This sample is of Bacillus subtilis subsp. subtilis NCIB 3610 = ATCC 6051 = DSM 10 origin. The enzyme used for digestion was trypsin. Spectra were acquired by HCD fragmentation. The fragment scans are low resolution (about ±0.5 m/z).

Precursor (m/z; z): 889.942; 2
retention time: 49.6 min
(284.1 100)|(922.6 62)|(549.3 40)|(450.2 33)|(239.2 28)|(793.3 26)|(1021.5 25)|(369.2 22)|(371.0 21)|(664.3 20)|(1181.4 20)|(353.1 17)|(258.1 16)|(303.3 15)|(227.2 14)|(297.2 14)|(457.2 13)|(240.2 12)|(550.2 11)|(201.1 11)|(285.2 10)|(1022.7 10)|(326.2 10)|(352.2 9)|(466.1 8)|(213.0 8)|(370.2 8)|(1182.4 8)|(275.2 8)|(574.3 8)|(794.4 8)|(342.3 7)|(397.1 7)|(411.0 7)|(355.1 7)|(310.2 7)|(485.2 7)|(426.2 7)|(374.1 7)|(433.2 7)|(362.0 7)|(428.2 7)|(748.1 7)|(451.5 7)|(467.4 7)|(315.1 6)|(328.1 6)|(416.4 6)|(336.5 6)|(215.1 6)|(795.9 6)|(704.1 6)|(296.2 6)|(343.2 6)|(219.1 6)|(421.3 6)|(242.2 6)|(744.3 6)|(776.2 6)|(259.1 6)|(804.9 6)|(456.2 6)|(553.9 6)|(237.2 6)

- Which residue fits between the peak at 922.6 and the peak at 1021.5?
  The residue matching the gap of 98.9 is valine (V), residue mass 99.1.

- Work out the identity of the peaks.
  303.3 y2 +QR | 450.2 y3 +F | 549.3 y4 +V | 664.3 y5 +D | 793.3 y6 +E | 922.6 y7 +E | 1021.5 y8 +V | 1181.4 y9 +C[Carbamidomethyl] | 804.9 y14^2 | 284.1 b3 +IGL | 397.1 b4 +L | 433.2 y3-17 | 466.1 b5-18 | 369.2 a4 | 456.2 a5 | 550.2 y4 13C | 794.4 y6 13C | 1022.7 y8 13C | 1182.4 y9 13C

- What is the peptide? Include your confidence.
  1. IGLLSGGC[Carbamidomethyl]VEEDVFQR: 0.99

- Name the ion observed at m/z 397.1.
  The ion at m/z 397.1 is b4, corresponding to the first 4 residues (IGLL), charge 1+.

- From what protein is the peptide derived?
  Probable xanthine dehydrogenase subunit A (pucA, O32147), residues 47 to 62.

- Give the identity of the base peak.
  Assignment for m/z 284.1: b3, i.e. the first 3 residues (IGL), charge 1+.

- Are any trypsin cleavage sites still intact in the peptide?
  None present.